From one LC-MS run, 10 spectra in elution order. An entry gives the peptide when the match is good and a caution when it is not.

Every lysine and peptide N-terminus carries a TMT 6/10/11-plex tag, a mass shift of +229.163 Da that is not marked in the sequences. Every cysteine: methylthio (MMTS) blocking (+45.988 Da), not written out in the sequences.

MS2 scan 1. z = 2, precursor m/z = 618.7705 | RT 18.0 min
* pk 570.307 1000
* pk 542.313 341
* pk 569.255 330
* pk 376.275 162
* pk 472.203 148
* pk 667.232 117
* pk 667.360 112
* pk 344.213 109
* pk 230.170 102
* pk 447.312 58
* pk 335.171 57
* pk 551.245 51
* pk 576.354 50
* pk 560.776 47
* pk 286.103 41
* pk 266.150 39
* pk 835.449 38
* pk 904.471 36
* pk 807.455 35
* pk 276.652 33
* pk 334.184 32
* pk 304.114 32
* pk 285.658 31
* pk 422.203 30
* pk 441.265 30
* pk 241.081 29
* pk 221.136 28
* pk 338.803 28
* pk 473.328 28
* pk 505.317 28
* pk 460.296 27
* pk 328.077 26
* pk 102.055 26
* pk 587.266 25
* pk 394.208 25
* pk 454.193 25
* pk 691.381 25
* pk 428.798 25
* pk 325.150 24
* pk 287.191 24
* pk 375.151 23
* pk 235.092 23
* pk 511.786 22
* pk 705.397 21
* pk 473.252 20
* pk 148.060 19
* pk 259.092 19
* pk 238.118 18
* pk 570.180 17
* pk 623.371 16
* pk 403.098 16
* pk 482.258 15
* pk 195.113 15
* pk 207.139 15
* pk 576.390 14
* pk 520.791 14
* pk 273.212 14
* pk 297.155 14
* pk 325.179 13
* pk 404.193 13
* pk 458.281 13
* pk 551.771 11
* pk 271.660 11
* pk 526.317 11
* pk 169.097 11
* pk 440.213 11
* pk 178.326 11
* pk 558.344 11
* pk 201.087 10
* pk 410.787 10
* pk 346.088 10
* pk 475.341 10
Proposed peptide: GGPEPPAS(ph)SE
Posterior probability: 0.85
Competing matches: GGPEPPASS(ph)E, 0.15
Calculated monoisotopic mass: 1235.5274 Da
Termini: one end was not made by the enzyme
Fragment matches, assuming the first: 102.055 (imm E), 148.060 (y1), 169.097 (PA internal), 195.113 (PP internal), 230.170 (intact tag), 235.092 (y2), 266.150 (PPA internal), 287.191 (b1), 304.114 (y3-H3PO4), 344.213 (b2), 375.151 (y4-H3PO4), 441.265 (b3), 472.203 (y5-H3PO4), 542.313 (a4), 569.255 (y6-H3PO4), 570.180 (y5), 570.307 (b4), 667.232 (y6), 667.360 (b5), 807.455 (a7), 835.449 (b7), 904.471 (b8-H3PO4)

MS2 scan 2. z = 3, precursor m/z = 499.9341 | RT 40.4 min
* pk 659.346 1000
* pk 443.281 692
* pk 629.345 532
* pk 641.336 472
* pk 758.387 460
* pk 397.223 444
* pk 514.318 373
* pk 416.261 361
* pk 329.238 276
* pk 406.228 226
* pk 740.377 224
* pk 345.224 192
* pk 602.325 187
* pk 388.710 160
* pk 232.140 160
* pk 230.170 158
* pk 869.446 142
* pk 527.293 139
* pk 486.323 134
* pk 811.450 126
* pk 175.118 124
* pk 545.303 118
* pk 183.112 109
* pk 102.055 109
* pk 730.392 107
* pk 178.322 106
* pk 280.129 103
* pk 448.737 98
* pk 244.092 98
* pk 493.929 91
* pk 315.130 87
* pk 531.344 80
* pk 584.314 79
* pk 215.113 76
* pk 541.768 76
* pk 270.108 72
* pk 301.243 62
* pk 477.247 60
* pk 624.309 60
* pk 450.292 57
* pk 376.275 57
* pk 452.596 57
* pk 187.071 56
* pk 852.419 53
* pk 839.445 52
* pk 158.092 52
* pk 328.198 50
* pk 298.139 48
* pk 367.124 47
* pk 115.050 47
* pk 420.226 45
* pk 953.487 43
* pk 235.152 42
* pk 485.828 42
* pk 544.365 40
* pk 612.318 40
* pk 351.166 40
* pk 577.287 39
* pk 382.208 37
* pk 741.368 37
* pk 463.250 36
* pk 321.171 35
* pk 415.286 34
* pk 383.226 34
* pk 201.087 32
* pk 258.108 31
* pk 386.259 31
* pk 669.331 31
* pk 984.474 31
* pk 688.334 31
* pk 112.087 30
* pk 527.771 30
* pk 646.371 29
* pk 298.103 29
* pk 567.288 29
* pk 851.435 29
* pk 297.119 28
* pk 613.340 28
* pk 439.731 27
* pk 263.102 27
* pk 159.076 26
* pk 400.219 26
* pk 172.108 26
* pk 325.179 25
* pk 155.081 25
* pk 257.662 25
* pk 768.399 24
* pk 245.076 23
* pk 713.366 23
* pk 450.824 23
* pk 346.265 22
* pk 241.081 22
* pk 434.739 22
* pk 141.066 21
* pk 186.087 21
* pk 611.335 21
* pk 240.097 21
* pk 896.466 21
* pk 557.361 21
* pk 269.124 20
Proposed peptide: not identified

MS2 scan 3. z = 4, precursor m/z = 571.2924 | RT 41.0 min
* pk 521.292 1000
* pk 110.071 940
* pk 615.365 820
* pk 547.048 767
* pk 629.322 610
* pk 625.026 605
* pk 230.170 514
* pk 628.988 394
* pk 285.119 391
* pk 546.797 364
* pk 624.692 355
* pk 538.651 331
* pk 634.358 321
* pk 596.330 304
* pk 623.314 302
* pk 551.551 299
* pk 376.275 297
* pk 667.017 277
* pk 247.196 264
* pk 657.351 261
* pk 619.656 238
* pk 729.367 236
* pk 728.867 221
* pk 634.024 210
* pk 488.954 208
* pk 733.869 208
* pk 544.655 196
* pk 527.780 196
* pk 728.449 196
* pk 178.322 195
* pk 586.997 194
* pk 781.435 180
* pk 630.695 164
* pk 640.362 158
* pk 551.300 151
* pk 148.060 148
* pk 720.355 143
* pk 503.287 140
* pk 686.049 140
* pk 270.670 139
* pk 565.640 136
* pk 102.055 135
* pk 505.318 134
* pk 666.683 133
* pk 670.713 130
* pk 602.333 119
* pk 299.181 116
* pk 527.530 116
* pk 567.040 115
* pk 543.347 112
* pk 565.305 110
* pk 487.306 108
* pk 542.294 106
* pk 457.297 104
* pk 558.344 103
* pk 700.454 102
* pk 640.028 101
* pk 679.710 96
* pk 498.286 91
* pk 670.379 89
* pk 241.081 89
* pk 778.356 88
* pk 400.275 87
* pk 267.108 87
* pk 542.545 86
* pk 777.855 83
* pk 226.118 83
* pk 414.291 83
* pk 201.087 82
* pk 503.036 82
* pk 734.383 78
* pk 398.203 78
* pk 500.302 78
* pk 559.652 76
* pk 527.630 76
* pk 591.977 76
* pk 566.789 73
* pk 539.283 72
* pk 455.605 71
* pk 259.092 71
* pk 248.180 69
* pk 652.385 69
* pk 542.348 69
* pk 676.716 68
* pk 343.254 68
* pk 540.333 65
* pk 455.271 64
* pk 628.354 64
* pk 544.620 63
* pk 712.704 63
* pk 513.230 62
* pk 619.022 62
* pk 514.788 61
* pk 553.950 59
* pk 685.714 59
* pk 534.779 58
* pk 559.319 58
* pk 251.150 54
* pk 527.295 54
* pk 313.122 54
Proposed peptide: GLGTGLPERPRES(ph)PQLHE
Posterior probability: 0.99
Calculated monoisotopic mass: 2281.1419 Da
Termini: one end was not made by the enzyme
Fragment matches: 102.055 (imm E), 110.071 (imm H), 148.060 (y1), 230.170 (intact tag), 267.108 (y2-H2O), 285.119 (y2), 398.203 (y3), 400.275 (b2), 455.271 (b11+++), 455.605 (b11+++ iso1), 457.297 (b3), 498.286 (b12+++), 540.333 (b4-H2O), 546.797 (prec-H3PO4++++), 547.048 (prec-H3PO4++++ iso1), 553.950 (b13+++), 558.344 (b4), 566.789 (prec-H2O++++), 567.040 (prec-NH3++++), 615.365 (b5), 623.314 (y5), 628.988 (b15+++), 629.322 (b15+++ iso1), 666.683 (b16+++), 667.017 (b16+++ iso1), 700.454 (a6), 728.449 (b6), 728.867 (y12-H3PO4++), 729.367 (y12-H3PO4++ iso1), 777.855 (y12++), 778.356 (y12++ iso1), 781.435 (b13-H3PO4++)

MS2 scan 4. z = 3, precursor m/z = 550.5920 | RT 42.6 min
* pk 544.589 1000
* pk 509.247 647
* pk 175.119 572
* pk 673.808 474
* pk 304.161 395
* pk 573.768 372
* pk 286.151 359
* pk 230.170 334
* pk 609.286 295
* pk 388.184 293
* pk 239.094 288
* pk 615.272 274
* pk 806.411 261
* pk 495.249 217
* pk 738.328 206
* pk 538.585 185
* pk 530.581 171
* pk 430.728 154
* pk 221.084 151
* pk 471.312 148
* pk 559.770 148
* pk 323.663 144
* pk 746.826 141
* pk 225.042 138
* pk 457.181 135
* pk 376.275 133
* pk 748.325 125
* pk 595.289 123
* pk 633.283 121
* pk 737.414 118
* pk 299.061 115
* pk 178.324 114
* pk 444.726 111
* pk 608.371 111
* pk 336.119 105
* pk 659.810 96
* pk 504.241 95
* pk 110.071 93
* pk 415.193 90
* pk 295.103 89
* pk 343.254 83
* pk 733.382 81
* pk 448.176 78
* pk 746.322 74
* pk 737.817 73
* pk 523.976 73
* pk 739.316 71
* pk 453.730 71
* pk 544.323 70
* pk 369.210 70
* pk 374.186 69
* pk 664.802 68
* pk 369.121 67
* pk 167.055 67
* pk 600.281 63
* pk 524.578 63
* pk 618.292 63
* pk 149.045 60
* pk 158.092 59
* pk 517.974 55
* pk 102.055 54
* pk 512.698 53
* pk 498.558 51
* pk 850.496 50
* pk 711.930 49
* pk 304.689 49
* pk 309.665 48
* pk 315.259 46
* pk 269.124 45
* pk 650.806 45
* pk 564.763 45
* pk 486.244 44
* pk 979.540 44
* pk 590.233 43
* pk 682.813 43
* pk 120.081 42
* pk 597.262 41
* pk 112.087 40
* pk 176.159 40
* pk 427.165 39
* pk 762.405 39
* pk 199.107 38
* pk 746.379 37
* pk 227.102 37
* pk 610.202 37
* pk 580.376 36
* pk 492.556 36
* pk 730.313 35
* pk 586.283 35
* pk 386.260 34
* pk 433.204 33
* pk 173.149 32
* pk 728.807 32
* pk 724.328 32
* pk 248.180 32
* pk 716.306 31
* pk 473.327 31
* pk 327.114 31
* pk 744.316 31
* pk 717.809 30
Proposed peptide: IQHELEEAEER + a calcium ion in place of two protons (+37.947 Da) (site open)
Posterior probability: 0.45
Competing matches: LQHELEEAEER plus a calcium ion in place of two protons (+37.947 Da), site not determined, 0.45
Fragment matches, assuming the first: 102.055 (imm E), 110.071 (imm H), 112.087 (imm R-NH3), 158.092 (y1-NH3), 175.119 (y1), 230.170 (intact tag), 286.151 (y2-H2O), 304.161 (y2), 304.689 (b3++), 315.259 (a1), 327.114 (y5-H2O++), 336.119 (y5++), 343.254 (b1), 369.210 (b4++), 415.193 (y3-H2O), 433.204 (y3), 448.176 (y7-H2O++), 457.181 (y7++), 471.312 (b2), 504.241 (y4), 512.698 (y8-H2O++), 544.589 (prec-H2O+++), 564.763 (b7-H2O++), 573.768 (b7++), 580.376 (a3), 590.233 (y9++), 600.281 (b8-H2O++), 608.371 (b3), 609.286 (b8++), 664.802 (b9-H2O++), 673.808 (b9++), 737.414 (b4), 738.328 (b10++), 850.496 (b5), 979.540 (b6)

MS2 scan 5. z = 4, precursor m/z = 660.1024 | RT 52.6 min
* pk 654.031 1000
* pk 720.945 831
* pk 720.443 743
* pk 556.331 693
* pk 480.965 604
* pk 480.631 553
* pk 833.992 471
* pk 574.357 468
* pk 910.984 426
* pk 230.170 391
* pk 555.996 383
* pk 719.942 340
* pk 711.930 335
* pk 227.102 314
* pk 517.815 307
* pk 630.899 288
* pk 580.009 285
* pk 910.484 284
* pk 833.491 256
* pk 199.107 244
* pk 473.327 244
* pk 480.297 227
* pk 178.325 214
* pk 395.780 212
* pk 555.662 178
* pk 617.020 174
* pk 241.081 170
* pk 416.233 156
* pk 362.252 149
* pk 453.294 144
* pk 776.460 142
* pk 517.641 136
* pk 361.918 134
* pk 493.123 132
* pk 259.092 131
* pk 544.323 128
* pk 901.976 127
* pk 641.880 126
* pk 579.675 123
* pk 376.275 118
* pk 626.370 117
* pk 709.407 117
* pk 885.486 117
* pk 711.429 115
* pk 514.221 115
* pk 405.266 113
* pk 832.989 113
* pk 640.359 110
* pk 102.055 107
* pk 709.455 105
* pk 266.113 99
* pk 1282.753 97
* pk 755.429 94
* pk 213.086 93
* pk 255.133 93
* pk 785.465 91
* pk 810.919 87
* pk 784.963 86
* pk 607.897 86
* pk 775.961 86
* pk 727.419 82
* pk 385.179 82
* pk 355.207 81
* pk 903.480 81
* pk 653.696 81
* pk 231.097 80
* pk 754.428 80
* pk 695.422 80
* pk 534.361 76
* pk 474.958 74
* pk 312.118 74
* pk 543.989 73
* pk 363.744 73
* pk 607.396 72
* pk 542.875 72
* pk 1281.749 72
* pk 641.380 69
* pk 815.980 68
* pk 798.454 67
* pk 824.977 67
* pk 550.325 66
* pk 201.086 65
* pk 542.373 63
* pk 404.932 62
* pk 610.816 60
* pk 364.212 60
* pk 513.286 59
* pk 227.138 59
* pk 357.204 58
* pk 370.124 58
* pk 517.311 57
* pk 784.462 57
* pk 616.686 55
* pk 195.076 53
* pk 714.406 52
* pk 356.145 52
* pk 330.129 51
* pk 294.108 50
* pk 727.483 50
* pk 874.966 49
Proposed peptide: GEPLTASPDCEIIEDGKK via the M+2 peak
Posterior probability: 0.99
Calculated monoisotopic mass: 2634.3853 Da
Fragment matches: 102.055 (imm E), 230.170 (intact tag), 376.275 (y1), 395.780 (y3++), 416.233 (b2), 453.294 (y4++), 513.286 (b3), 517.815 (y5++), 574.357 (y6++), 626.370 (b4), 630.899 (y7++), 695.422 (y8++), 709.407 (b5-H2O), 727.419 (b5), 798.454 (b6), 885.486 (b7)

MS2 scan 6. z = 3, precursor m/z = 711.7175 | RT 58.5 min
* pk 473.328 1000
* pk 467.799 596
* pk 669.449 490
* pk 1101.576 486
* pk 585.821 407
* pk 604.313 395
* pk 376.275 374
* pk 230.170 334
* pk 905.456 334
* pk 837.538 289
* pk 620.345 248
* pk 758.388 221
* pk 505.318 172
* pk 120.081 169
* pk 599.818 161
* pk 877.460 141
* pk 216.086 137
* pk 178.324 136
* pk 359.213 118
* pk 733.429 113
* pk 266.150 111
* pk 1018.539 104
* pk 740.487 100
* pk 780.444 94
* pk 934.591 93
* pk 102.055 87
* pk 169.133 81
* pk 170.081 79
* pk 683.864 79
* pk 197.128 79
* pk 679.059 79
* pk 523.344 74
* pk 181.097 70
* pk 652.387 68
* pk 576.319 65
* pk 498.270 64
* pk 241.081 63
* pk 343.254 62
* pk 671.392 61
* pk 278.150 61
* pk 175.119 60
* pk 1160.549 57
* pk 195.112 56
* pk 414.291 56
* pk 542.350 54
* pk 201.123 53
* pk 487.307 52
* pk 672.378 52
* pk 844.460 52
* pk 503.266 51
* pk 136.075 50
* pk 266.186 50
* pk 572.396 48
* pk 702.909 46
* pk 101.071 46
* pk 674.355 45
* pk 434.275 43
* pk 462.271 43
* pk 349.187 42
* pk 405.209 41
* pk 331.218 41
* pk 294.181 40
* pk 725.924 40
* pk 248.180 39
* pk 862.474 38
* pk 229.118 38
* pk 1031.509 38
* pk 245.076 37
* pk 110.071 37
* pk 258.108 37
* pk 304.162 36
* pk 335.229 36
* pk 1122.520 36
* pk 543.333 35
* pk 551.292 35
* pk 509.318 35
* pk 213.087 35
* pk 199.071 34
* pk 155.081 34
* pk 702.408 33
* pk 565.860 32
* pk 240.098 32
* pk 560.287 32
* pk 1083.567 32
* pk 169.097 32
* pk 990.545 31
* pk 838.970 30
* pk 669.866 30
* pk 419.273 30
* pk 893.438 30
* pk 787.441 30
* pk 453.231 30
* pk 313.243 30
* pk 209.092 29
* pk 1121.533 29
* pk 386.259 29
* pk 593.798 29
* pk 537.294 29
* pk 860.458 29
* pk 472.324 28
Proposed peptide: Q(deam)SGT(ph)PGFLTPPAPVPK
Posterior probability: 0.80
Fragment matches: 120.081 (imm F), 155.081 (PG internal), 169.097 (PA internal), 169.133 (PV-CO internal), 195.112 (PP internal), 197.128 (PV internal), 230.170 (intact tag), 266.150 (PPA internal), 294.181 (PVP internal), 331.218 (a1), 335.229 (y4++), 359.213 (b1), 376.275 (y1), 419.273 (y6++), 462.271 (PPAPV internal), 467.799 (y7++), 473.328 (y2), 503.266 (b3), 509.318 (y8-H2O++), 565.860 (y9-H2O++), 572.396 (y3), 669.449 (y4), 679.059 (prec-H3PO4+++), 740.487 (y5), 837.538 (y6), 844.460 (y14++), 934.591 (y7), 1101.576 (b9-H3PO4)

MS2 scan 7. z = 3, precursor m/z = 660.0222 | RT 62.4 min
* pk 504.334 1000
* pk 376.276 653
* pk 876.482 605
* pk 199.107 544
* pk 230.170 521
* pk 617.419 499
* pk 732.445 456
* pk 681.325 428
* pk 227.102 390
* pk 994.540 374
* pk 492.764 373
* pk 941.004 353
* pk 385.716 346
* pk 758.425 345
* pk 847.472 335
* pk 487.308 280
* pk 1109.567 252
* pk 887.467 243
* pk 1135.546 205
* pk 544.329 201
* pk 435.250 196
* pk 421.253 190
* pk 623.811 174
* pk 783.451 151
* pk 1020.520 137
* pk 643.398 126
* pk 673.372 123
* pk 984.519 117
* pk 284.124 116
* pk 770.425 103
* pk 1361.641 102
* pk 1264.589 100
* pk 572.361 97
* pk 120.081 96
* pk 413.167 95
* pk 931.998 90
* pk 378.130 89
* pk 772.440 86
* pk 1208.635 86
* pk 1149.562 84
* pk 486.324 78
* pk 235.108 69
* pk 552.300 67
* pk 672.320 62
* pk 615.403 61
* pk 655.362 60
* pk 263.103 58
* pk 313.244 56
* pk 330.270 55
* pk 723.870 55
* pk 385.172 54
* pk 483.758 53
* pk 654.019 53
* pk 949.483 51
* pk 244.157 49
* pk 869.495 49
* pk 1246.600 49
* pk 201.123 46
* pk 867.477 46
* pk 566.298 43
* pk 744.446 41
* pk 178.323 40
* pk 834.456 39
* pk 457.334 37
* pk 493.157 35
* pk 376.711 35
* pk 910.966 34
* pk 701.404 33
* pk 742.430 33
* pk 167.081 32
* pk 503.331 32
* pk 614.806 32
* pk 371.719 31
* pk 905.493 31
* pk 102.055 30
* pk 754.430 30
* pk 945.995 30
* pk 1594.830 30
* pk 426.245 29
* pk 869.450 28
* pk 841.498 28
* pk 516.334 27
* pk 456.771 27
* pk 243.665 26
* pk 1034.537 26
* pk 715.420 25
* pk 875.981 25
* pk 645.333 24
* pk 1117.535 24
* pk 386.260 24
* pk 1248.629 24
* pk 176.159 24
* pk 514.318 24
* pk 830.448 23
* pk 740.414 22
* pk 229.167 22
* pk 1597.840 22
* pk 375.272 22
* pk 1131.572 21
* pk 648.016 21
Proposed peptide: no confident match

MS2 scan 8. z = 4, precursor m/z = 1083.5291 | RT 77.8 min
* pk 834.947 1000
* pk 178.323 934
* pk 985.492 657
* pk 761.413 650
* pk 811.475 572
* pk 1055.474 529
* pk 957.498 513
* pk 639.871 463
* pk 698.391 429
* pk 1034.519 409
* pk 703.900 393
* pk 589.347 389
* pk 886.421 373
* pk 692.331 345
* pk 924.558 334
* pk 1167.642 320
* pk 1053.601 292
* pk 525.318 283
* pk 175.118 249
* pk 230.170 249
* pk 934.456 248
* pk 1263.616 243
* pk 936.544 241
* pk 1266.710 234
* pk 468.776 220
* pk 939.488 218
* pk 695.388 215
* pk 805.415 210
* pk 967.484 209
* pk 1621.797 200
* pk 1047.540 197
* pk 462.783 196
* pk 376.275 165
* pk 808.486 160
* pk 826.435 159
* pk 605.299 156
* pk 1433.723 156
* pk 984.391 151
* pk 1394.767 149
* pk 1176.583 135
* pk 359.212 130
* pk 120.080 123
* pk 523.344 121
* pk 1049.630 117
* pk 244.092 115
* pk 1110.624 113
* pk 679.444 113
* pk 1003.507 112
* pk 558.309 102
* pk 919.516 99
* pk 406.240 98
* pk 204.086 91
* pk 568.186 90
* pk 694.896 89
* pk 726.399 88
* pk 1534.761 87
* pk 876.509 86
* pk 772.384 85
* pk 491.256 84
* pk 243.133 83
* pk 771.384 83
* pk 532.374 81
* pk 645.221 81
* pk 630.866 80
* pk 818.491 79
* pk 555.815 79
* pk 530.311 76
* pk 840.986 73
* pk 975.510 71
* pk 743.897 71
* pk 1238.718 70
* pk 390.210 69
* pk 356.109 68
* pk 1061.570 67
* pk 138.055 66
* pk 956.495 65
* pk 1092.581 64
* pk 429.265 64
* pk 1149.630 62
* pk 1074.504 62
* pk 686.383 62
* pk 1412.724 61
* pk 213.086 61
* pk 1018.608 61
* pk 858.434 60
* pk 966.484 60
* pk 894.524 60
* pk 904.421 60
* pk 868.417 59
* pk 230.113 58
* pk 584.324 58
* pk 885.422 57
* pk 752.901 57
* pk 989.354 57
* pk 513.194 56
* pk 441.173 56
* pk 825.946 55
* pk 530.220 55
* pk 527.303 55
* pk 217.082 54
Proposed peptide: EPLELLEGGVQGTGDAQADVGSQDLSTGLSELEISNTSQR via the M+1 peak
Posterior probability: 0.50
Competing matches: EPLELLEGGVQGTGDAQADVGSQ(deam)DLSTGLSELEISNTSQR, 0.25; EPLELLEGGVQGTGDAQ(deam)ADVGSQDLSTGLSELEISNTSQR, 0.25
Fragment matches, assuming the first: 175.118 (y1), 230.170 (intact tag), 244.092 (EGG internal), 359.212 (b1), 390.210 (y3), 491.256 (y4), 605.299 (y5), 692.331 (y6), 698.391 (b4), 805.415 (y7), 811.475 (b5), 924.558 (b6), 934.456 (y8), 1047.540 (y9), 1053.601 (b7), 1110.624 (b8), 1149.630 (b9-H2O), 1167.642 (b9), 1176.583 (y10), 1238.718 (a10), 1263.616 (y11), 1266.710 (b10), 1394.767 (b11), 1433.723 (y13), 1534.761 (y14), 1621.797 (y15)

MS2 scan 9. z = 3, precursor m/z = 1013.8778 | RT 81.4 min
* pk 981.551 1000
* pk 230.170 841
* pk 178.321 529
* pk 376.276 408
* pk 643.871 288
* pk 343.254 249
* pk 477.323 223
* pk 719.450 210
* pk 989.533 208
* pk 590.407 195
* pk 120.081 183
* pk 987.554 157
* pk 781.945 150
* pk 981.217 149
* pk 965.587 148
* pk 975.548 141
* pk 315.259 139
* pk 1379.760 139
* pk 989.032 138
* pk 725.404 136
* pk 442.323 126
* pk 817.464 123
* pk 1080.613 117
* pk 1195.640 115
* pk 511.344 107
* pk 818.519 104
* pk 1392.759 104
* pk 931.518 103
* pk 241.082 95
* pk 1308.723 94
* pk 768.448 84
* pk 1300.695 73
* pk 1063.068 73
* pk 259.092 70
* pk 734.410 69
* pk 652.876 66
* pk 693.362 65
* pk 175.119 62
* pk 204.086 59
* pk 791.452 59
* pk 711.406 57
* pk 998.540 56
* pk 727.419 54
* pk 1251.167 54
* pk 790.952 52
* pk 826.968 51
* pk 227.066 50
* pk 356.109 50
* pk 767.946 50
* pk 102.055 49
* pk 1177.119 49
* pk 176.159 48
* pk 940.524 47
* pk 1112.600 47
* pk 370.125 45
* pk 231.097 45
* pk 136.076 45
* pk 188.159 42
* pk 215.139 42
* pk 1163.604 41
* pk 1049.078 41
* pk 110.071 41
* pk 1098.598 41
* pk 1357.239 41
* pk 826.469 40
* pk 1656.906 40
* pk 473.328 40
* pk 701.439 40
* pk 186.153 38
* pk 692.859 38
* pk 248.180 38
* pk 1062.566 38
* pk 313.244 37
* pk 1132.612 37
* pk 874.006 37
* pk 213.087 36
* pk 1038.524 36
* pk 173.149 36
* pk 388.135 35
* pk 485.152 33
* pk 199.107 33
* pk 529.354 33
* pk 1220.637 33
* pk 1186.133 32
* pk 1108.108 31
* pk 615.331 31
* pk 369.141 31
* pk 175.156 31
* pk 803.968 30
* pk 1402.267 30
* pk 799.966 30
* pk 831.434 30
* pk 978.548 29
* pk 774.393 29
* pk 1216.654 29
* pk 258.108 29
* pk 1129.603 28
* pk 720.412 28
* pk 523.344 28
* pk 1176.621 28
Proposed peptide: LVSS(ph)ESKN(deam)YIALDDFVELTK
Posterior probability: 0.90
Calculated monoisotopic mass: 3038.6073 Da
Fragment matches: 102.055 (imm E), 120.081 (imm F), 136.076 (imm Y), 215.139 (LT internal), 230.170 (intact tag), 315.259 (a1), 343.254 (b1), 376.276 (y1), 442.323 (b2), 477.323 (y2), 511.344 (b3-H2O), 529.354 (b3), 590.407 (y3), 643.871 (b8-H3PO4++), 692.859 (b8++), 701.439 (y4-H2O), 719.450 (y4), 725.404 (b9-H3PO4++), 727.419 (b5-H3PO4), 774.393 (b9++), 781.945 (b10-H3PO4++), 817.464 (b11-H3PO4++), 818.519 (y5), 874.006 (b12-H3PO4++), 931.518 (b13-H3PO4++), 965.587 (y6), 981.217 (prec-H3PO4+++), 989.032 (b14-H3PO4++), 989.533 (b14-H3PO4++ iso1), 1062.566 (b15-H3PO4++), 1063.068 (b15-H3PO4++ iso1), 1080.613 (y7), 1108.108 (y15++), 1176.621 (b17-H3PO4++), 1177.119 (b17-H3PO4++ iso1), 1195.640 (y8), 1308.723 (y9), 1379.760 (y10)

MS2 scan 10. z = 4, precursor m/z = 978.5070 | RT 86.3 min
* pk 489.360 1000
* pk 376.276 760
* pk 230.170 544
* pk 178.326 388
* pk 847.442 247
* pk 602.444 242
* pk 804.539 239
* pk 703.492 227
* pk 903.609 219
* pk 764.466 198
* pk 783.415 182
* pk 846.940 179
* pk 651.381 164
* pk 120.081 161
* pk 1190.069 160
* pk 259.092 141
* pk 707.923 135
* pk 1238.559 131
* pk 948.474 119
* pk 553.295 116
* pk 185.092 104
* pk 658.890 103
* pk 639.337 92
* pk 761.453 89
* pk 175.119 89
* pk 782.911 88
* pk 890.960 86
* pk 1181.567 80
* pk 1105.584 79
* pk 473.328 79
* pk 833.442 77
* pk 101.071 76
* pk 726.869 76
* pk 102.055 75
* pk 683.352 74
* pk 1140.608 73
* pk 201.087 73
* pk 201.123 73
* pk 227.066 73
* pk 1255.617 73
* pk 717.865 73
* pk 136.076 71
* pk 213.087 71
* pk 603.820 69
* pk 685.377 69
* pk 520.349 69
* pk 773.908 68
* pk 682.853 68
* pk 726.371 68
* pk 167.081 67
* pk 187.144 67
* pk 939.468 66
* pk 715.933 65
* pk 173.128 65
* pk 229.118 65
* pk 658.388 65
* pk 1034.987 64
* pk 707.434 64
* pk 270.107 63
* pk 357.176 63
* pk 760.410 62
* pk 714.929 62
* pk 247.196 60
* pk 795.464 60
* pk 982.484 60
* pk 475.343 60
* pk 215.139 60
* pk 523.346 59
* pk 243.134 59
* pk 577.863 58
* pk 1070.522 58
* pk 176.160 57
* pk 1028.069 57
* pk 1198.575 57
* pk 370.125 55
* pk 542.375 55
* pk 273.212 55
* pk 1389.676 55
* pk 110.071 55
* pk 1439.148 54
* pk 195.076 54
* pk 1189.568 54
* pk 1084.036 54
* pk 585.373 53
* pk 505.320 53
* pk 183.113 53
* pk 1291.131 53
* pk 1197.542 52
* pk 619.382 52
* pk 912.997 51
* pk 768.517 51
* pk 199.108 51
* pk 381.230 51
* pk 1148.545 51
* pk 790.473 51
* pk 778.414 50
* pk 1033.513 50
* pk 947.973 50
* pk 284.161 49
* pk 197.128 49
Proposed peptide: FRLDTQDTASSLQSDS(ph)TTETIAESIVTTILK via the M+1 peak
Posterior probability: 0.65
Competing matches: FRLDTQDTASSLQSDSTT(ph)ETIAESIVTTILK via the M+1 peak, 0.10; FRLDTQDTASSLQSDSTTET(ph)IAESIVTTILK via the M+1 peak, 0.05; FRLDTQDTASSLQSDST(ph)TETIAESIVTTILK via the M+1 peak, 0.05
Fragment matches, assuming the first: 101.071 (imm Q), 102.055 (imm E), 120.081 (imm F), 173.128 (SL-CO internal), 183.113 (SL-H2O internal), 187.144 (TI-CO internal), 197.128 (TI-H2O internal), 201.087 (AE internal), 201.123 (SL internal), 215.139 (TI internal), 229.118 (LD internal), 230.170 (intact tag), 376.276 (y1), 381.230 (b4++), 489.360 (y2), 553.295 (b7++), 602.444 (y3), 603.820 (b8++), 639.337 (b9++), 682.853 (b10++), 683.352 (b10++ iso1), 703.492 (y4), 726.371 (b11++), 726.869 (b11++ iso1), 761.453 (b4), 773.908 (b12-H2O++), 782.911 (b12++), 783.415 (b12++ iso1), 804.539 (y5), 846.940 (b13++), 847.442 (b13++ iso1), 903.609 (y6), 947.973 (b15++), 948.474 (b15++ iso1), 982.484 (b16-H3PO4++), 1105.584 (b7), 1198.575 (b20-H3PO4++), 1238.559 (b20-H2O++), 1439.148 (b24-NH3++)

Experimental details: Taxon: Mus musculus. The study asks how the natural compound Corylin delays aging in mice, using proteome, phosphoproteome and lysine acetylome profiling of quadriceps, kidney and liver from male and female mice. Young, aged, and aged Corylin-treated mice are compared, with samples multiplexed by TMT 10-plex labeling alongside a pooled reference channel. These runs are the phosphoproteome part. Tissue proteins extracted, trypsin digested, TMT 10-plex labeled and pooled; acetyl-lysine immunoaffinity enrichment, then TiO2 phosphopeptide enrichment of flow-through; 2D nanoLC-MS/MS on Dionex UltiMate 3000 with Orbitrap Fusion Lumos, MS2 quantification. Digestion: trypsin. Spectra from Orbitrap Fusion Lumos.